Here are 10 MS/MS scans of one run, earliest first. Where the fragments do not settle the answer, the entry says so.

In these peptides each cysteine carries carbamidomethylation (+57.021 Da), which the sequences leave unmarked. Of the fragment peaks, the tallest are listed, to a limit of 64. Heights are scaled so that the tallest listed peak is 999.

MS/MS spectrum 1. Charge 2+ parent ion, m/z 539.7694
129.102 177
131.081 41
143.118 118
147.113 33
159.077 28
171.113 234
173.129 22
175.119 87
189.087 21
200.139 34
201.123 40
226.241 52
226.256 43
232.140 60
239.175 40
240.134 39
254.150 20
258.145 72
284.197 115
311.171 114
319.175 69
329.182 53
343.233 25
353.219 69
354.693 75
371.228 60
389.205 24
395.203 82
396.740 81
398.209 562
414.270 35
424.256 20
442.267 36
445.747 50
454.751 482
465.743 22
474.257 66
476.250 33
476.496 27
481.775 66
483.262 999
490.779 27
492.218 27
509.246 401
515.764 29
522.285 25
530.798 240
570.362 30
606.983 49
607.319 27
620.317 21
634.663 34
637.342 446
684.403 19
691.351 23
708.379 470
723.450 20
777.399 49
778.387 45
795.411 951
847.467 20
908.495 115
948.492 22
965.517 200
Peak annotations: 147.113 y1+ +K | 723.450 y7+ | 189.087 b2+ +TS | 129.102 y1-H2O+ | 396.740 y8-H3PO4++ | 490.779 precursor-H3PO4++
Interpretation: TSS[Phospho]AAIHALK (confidence 85%); else something else (confidence 15%)
Likely interfering peptide: LGLSAKNYGR (2+), giving 171.113 b2+ | 175.119 y1+ | 232.140 y2+ | 284.197 b3+ | 371.228 b4+ | 395.203 y3+ | 442.267 b5+ | 509.246 y4+ | 570.362 b6+ | 637.342 y5+ | 684.403 b7+ | 708.379 y6+ | 795.411 y7+ | 847.467 b8+ | 908.495 y8+ | 965.517 y9+

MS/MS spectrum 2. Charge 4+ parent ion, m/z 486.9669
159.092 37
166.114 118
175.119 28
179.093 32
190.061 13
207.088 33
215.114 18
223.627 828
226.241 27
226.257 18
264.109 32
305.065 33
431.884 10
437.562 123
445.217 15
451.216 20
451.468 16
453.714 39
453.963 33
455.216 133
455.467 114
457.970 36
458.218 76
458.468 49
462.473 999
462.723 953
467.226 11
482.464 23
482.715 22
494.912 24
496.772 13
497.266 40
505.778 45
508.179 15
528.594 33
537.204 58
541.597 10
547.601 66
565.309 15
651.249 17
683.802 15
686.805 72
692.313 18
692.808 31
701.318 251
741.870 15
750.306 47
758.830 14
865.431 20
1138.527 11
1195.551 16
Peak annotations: 175.119 y1+ +R | 166.114 y2++ +R | 223.627 y3++ +D | 505.778 y8++ | 437.562 y10+++ +NW | 741.870 y12++ +GD | 494.912 y12+++ | 528.594 y13+++ +T | 547.601 y14+++ +G | 445.217 y15++++ +H | 305.065 b2+ +S[Phospho]H | 750.306 b13++ | 215.114 y3-NH3++ | 496.772 y8-H2O++ | 497.266 y8-NH3++ | 207.088 b2-H3PO4+ | 264.109 b3-H3PO4+ | 537.204 b6-H3PO4+ | 651.249 b7-H3PO4+ | 701.318 b13-H3PO4++ | 758.830 b14-H3PO4++ | 462.473 precursor-H3PO4++++ | 482.464 precursor-H2O++++ | 482.715 precursor-NH3++++ | 565.309 int. PRPVD | 159.092 imm. W | 462.723 precursor-H3PO4++++ isotope
Interpretation: S[Phospho]HGTGDNWPRPVDDRR (confidence 99%)

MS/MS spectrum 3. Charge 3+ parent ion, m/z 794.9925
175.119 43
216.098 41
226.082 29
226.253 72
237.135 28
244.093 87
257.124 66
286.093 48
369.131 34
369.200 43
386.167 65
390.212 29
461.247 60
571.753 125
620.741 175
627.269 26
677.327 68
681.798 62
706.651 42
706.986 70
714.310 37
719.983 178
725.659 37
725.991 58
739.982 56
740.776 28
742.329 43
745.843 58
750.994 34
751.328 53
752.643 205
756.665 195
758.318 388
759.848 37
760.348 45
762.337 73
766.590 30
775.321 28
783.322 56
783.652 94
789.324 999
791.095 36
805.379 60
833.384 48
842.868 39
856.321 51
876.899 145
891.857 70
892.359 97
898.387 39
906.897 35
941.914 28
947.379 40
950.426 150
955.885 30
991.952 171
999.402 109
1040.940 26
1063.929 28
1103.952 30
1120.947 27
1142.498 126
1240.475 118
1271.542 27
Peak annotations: 175.119 y1+ +R | 369.200 y3+ +HG | 1240.475 y11+ | 620.741 y11++ | 891.857 y16++ | 955.885 y17++ +Q | 999.402 y18++ +S | 1063.929 y19++ +E | 1120.947 y20++ +N | 257.124 b3+ +AAN | 386.167 b4+ +E | 1142.498 y11-H3PO4+ | 571.753 y11-H3PO4++ | 1271.542 y12-H3PO4+ | 740.776 y13-NH3++ | 842.868 y16-H3PO4++ | 906.897 y17-H3PO4++ | 947.379 y17-NH3++ | 762.337 precursor-H3PO4+++ | 216.098 int. SQ | 226.082 int. NE-H2O | 244.093 int. NE | 892.359 y16++ isotope
Interpretation: AANESQGDLQEPGSFSNS[Phospho]DHGR (confidence 40%); else AANESQGDLQEPGSFS[Phospho]NSDHGR (confidence 30%); else AANESQGDLQEPGS[Phospho]FSNSDHGR (confidence 20%)

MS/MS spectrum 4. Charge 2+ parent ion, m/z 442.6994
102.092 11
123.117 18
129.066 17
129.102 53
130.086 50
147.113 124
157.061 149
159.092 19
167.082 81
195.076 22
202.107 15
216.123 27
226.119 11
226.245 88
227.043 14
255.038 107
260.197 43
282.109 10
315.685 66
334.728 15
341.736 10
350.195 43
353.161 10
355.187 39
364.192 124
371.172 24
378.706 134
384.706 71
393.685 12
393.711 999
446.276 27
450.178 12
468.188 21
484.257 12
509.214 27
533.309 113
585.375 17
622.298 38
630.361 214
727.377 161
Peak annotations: 147.113 y1+ +K | 260.197 y2+ +L | 446.276 y3+ +W | 533.309 y4+ +S | 630.361 y5+ +P | 315.685 y5++ | 255.038 b2+ +SS[Phospho] | 129.102 y1-H2O+ | 130.086 y1-NH3+ | 350.195 y6-H3PO4++ | 157.061 b2-H3PO4+ | 227.043 a2+ | 393.711 precursor-H3PO4++ | 353.161 int. PSW-H2O | 371.172 int. PSW | 484.257 int. PSWL | 159.092 imm. W
Interpretation: SS[Phospho]PSWLK (confidence 95%)

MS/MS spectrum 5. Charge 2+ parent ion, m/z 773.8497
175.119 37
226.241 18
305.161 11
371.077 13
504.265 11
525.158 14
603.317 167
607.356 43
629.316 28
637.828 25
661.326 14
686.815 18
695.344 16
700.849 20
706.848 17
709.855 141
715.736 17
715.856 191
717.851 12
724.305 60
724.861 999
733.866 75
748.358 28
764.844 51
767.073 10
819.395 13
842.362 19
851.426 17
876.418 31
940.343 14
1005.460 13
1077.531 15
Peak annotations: 175.119 y1+ +R | 607.356 y5+ | 851.426 y7+ +ED | 504.265 y8++ +R | 603.317 y10++ +PT | 686.815 y11++ +S[Phospho] | 940.343 b8+ | 305.161 y2-NH3+ | 637.828 y11-H3PO4++ | 842.362 b8-H3PO4+ | 724.861 precursor-H3PO4++ | 764.844 precursor-H2O++
Interpretation: SSS[Phospho]PTREDVSVFR (confidence 98%)

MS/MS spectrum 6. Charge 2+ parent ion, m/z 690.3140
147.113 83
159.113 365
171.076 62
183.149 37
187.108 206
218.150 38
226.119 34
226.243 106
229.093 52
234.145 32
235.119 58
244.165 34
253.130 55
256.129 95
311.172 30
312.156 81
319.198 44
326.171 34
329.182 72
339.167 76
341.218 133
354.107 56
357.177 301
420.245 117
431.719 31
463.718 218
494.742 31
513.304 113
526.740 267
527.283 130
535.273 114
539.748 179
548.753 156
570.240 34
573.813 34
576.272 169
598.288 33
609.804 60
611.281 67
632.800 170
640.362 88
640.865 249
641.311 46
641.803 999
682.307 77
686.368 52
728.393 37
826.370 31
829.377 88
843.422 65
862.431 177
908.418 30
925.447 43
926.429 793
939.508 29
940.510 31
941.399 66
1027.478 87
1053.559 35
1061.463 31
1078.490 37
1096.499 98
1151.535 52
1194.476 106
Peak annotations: 147.113 y1+ +K | 234.145 y2+ +S | 611.281 y5+ +PS[Phospho]I | 826.370 y7+ +SQ | 941.399 y8+ +D | 1151.535 y10+ +PL | 576.272 y10++ | 229.093 b3+ +GGN | 513.304 y5-H3PO4+ | 728.393 y7-H3PO4+ | 843.422 y8-H3PO4+ | 1053.559 y10-H3PO4+ | 527.283 y10-H3PO4++
Interpretation: GGNPLDSQPS[Phospho]ISK (confidence 75%); else GGNPLDSQPSIS[Phospho]K (confidence 15%)

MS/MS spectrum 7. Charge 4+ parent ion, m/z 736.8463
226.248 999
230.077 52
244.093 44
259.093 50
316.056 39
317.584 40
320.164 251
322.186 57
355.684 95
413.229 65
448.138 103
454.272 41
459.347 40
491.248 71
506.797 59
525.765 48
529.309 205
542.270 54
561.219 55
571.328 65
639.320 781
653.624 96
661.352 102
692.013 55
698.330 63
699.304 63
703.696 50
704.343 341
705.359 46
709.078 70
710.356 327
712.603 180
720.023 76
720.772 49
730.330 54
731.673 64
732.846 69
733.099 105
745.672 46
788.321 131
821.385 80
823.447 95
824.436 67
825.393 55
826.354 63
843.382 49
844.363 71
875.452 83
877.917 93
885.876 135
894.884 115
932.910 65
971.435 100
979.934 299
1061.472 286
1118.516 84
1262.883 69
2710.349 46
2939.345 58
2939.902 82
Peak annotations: 413.229 y3+ +HTR | 542.270 y4+ +E | 639.320 y5+ +P | 320.164 y5++ | 710.356 y6+ +A | 355.684 y6++ | 823.447 y7+ +L | 788.321 b7+ | 844.363 b15++ | 894.884 b16++ +T | 979.934 b18++ +LG | 653.624 b18+++ | 1061.472 b19++ +Y | 745.672 b20+++ +L | 885.876 b16-H2O++ | 971.435 b18-NH3++
Interpretation: LYDHGSDPQTT[Phospho]HVVGTLGYLAPEHTR (confidence 40%); else LYDHGSDPQT[Phospho]THVVGTLGYLAPEHTR (confidence 35%); else LYDHGSDPQTTHVVGT[Phospho]LGYLAPEHTR (confidence 10%); else something else (confidence 15%)

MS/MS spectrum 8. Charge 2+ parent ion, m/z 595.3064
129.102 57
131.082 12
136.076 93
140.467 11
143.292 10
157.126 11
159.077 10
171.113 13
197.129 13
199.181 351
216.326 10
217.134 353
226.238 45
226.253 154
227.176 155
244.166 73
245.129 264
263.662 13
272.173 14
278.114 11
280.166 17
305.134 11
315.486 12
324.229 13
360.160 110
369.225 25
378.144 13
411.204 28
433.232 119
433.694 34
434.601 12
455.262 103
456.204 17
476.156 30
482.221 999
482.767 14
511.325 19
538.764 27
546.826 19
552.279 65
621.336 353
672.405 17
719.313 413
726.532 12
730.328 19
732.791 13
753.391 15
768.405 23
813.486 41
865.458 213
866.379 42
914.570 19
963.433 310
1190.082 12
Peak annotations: 244.166 y2+ +PK | 455.262 y4+ +PN | 719.313 y6+ +PS[Phospho] | 360.160 y6++ | 866.379 y7+ +F | 433.694 y7++ | 963.433 y8+ +P | 482.221 y8++ | 538.764 y9++ +L | 227.176 b2+ +LL | 324.229 b3+ +P | 129.102 y1-H2O+ | 621.336 y6-H3PO4+ | 768.405 y7-H3PO4+ | 865.458 y8-H3PO4+ | 433.232 y8-H3PO4++ | 199.181 a2+ | 217.134 int. PF-CO | 245.129 int. PF | 476.156 int. PS[Phospho]PN
Interpretation: LLPFPS[Phospho]PNPK (confidence 99%)

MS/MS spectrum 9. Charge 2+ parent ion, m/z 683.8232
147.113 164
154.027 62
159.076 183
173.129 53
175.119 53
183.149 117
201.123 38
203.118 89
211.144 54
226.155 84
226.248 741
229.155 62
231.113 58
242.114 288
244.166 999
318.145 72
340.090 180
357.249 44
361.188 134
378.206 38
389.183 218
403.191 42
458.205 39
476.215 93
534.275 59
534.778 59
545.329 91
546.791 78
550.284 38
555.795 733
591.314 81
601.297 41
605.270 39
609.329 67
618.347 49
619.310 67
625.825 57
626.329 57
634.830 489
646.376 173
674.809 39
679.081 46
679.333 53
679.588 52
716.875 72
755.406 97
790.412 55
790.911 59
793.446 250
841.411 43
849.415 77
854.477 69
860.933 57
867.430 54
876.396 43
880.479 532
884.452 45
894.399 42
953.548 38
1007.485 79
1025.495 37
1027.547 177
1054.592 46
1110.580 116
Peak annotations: 147.113 y1+ +K | 244.166 y2+ +P | 357.249 y3+ +I | 545.329 y5+ +ST | 646.376 y6+ +T | 793.446 y7+ +F | 880.479 y8+ +S | 1027.547 y9+ +F | 159.076 b2+ +SA | 340.090 b3+ +T[Phospho] | 226.155 y2-H2O+ | 1110.580 y10-H3PO4+ | 555.795 y10-H3PO4++ | 591.314 y11-H3PO4++ | 242.114 b3-H3PO4+ | 389.183 b4-H3PO4+ | 476.215 b5-H3PO4+ | 1025.495 b10-H3PO4+ | 634.830 precursor-H3PO4++ | 674.809 precursor-H2O++ | 183.149 int. IP-CO | 211.144 int. IP
Interpretation: SAT[Phospho]FSFTSTIPK (confidence 90%)

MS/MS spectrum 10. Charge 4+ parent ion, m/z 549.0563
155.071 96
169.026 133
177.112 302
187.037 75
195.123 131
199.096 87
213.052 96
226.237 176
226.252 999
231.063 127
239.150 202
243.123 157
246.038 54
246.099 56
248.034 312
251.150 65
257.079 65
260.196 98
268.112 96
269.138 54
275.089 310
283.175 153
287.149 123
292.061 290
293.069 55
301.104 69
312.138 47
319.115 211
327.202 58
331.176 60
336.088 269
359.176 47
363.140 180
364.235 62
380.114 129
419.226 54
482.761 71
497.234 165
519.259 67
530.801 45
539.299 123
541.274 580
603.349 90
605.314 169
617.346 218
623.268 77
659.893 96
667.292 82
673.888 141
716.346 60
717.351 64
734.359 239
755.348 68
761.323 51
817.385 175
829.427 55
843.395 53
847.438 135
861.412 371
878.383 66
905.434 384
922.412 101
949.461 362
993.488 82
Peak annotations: 260.196 y2+ +IK | 605.314 y5+ +TED | 734.359 y6+ +E | 847.438 y7+ +L | 251.150 b2+ +HL | 364.235 b3+ +I | 482.761 b8++ | 539.299 b9++ +I | 617.346 b11++ +VG | 673.888 b12++ +I | 716.346 y6-H2O+ | 829.427 y7-H2O+
Interpretation: HLILKEDDIVGILETEDIK (confidence 99%)

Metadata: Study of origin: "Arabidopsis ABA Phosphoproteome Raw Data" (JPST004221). The sample was prepared from Arabidopsis thaliana. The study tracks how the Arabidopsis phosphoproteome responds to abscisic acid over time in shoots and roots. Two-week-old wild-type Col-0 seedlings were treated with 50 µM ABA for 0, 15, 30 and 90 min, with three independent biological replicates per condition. The sample: strain: Col-0; genotype: wild type; material: shoot; treatment: abscisic acid (ABA); dose: 50 µM; time: 90 min; extract: phosphopeptide enrichment (HAMMOC). Digestion of the proteins employed trypsin. The spectra come from Q Exactive, and fragmentation was by HCD.